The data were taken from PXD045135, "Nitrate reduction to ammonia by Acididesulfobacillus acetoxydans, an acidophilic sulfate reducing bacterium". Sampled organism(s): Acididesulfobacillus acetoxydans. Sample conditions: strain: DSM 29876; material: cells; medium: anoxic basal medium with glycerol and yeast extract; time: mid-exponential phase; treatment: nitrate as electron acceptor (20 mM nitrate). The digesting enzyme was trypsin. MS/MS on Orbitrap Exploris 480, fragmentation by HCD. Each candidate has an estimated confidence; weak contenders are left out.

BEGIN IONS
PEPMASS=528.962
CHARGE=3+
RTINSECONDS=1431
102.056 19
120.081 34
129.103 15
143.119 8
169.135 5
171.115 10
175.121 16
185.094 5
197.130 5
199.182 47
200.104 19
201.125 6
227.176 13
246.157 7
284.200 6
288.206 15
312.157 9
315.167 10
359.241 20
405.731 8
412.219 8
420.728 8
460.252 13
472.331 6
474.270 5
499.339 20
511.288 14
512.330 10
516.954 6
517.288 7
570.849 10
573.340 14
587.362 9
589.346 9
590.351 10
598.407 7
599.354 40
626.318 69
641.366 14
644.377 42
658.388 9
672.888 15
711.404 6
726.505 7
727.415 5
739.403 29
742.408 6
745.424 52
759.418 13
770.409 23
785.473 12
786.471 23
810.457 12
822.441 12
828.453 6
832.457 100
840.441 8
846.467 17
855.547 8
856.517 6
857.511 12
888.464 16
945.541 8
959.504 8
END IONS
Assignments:
175.121: y1
246.157: y2
359.241: y3
472.331: y4
644.377: y6
745.424: y7
846.467: y8
315.167: b3
412.219: b4
511.288: b5
626.318: b6
739.403: b7
840.441: b8
420.728: b8++
727.415: y7-H2O
828.453: y8-H2O
822.441: b8-H2O
711.404: a7
284.200: GLL internal
312.157: PVD internal
102.056: immonium E
Suggested sequence: KGEPVDITTDGLLAR
Probability correct: 99%
PTMs: none | Chemical formula: C68H117N19O24 | Theoretical neutral mass: 1583.8519 Da | Matched intensity: 36% | Backbone bonds with an ion: 11 of 14 | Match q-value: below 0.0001 | Precursor neutral mass: 1583.864 Da
Another precursor seems to contribute: LRLEEEFGGEVEKVPVKR (4+, m/z 529.30): y4 499.339, y5 598.407, b5 641.366, y6 726.505, b6 770.409, y7 855.547